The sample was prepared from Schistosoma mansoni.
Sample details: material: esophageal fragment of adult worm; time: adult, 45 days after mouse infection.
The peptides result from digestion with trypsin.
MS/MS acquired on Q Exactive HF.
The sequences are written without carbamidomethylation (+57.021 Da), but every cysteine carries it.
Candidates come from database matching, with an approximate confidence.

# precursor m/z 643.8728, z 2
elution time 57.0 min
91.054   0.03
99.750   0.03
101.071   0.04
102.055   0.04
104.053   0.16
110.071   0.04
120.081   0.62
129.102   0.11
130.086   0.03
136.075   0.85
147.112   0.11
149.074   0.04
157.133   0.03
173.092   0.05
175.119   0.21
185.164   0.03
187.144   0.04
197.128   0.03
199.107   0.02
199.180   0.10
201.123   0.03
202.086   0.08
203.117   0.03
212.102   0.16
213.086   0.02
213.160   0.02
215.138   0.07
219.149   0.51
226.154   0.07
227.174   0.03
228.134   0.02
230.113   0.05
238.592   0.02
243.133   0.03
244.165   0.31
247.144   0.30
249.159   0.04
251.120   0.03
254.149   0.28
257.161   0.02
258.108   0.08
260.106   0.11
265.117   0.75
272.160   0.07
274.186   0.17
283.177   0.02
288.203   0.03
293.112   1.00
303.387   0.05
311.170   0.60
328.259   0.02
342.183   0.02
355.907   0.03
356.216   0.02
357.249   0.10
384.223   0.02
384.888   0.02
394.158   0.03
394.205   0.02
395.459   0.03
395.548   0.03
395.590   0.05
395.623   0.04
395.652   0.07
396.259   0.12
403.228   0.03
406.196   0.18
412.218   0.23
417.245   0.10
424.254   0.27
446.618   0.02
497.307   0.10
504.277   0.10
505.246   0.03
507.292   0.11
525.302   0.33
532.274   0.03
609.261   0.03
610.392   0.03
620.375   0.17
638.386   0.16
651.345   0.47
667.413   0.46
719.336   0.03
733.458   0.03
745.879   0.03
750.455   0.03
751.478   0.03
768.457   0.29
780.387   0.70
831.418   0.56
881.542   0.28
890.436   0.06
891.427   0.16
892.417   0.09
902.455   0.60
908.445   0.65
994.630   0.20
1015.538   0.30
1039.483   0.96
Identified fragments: 102.055 imm(E); 129.102 y1-H2O; 130.086 y1-NH3; 136.075 imm(Y); 147.112 y1; 226.154 y2-H2O; 244.165 y2; 265.117 a2; 293.112 b2; 311.170 internal PNV; 356.216 internal EIL; 357.249 y3; 406.196 b3; 412.218 internal TPNV; 424.254 internal PNVI; 667.413 y6; 750.455 y7-H2O; 768.457 y7; 831.418 b7; 881.542 y8; 994.630 y9
Candidates, best first:
- YEILTPNVIPK (99%)
Mods: none
Monoisotopic mass: 1285.7282 Da
Precursor error: +2.2 ppm
Observed mass: 1285.731 Da
Likely interfering peptide: VFMQEFTEVR [z=2] - 175.119 y1; 247.144 b2; 274.186 y2; 403.228 y3; 504.277 y4; 651.345 y5; 780.387 y6; 908.445 y7; 1039.483 y8